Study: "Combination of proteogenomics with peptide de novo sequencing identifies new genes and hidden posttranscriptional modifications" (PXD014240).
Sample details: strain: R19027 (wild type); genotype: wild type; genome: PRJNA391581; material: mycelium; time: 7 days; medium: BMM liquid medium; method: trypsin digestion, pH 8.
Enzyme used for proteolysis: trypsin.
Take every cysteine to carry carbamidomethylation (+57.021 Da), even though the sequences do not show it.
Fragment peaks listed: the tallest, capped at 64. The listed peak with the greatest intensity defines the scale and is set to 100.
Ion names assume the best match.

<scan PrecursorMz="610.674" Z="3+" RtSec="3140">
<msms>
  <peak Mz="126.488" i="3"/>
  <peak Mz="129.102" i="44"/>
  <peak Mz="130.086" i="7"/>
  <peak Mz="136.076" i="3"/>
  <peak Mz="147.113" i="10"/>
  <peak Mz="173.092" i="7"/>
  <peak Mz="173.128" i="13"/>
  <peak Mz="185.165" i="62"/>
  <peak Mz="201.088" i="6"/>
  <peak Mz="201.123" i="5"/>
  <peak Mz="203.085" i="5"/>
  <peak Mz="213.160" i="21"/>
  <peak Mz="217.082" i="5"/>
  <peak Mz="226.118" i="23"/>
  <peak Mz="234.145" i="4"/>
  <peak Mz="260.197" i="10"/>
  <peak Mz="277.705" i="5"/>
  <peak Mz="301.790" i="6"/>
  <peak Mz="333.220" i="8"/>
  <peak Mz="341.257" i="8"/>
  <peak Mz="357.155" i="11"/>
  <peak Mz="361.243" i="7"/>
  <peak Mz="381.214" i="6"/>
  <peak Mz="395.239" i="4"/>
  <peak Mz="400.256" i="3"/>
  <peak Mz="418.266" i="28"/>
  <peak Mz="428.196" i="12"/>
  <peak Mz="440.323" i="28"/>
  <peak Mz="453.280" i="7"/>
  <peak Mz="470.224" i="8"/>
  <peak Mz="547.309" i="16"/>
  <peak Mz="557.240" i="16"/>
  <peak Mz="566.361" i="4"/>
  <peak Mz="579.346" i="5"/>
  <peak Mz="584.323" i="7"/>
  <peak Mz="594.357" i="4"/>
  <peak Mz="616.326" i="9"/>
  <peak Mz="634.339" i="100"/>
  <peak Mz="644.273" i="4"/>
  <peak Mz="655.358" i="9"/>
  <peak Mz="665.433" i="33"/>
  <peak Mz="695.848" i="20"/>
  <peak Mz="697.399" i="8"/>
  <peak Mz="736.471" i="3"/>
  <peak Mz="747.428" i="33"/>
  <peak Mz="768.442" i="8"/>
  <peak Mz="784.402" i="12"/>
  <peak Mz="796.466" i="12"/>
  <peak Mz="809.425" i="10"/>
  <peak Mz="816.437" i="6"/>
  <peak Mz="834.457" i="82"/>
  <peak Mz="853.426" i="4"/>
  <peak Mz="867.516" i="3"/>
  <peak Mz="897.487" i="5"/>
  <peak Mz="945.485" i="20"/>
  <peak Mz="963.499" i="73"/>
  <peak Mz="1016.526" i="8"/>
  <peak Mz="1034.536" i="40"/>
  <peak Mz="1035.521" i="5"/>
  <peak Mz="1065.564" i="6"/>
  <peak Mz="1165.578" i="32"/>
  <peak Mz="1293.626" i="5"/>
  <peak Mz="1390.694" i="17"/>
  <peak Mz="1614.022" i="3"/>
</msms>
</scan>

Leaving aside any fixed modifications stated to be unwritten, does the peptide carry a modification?
No, none to report.

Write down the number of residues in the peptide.
It contains 17 residues.

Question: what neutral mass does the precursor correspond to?
Evaluating 3 × (m/z − 1.00728) gives 1829.000 Da.

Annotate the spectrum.
y1	147.113
y2	260.197
y3	361.243
y4	418.266
y5	547.309
y6	634.339
y7	747.428
y8	834.457
y9	963.499
y10	1034.536
y11	1165.578
y12	1293.626
y13	1390.694
y13²⁺	695.848
y15²⁺	809.425
b2	213.160
b3	341.257
b4	440.323
b6	665.433
b6²⁺	333.220
b8	867.516
y1-H2O	129.102
y1-NH3	130.086
y4-H2O	400.256
y4-NH3²⁺	201.123
y6-H2O	616.326
y9-H2O	945.485
y10-H2O	1016.526
a2	185.165
int AE-CO	173.092
int AE	201.088
int MA	203.085
int ES	217.082
int PQ	226.118
int PQMA	428.196
int KVPQ	453.280
int PQMAE	557.240
int PQMAES	644.273

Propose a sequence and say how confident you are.
VIKVPQMAESISEGTLK, probability 0.99

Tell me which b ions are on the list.
b2, b3, b4, b6 and b8.

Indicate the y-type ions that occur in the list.
y1, y2, y3, y4, y5, y6, y7, y8, y9, y10, y11, y12, y13 and y15.